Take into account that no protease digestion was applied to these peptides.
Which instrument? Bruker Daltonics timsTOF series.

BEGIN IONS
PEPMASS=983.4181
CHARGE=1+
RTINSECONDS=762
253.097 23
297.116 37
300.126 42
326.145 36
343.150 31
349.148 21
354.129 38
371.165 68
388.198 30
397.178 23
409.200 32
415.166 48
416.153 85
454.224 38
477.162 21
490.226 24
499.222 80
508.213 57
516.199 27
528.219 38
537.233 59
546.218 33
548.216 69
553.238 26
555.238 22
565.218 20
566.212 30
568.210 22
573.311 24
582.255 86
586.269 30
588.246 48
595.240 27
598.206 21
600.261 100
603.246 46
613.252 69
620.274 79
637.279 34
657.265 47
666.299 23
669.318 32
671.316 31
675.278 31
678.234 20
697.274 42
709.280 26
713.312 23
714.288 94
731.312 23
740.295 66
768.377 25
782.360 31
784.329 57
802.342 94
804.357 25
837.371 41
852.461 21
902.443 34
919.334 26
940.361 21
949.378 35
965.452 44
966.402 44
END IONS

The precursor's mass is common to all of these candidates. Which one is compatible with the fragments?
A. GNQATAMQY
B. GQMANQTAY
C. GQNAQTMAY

Candidate C, GQNAQTMAY.

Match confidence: firm, 99%
Marked peaks: b3 300.126, b4-NH3 354.129, b4 371.165, b5 499.222, b6-H2O 582.255, y5-H2O 595.240, b6 600.261, y5 613.252, y6-H2O 666.299, b7-H2O 713.312, b7-NH3 714.288, b7 731.312, b8-H2O 784.329, b8 802.342, parent-NH3 966.402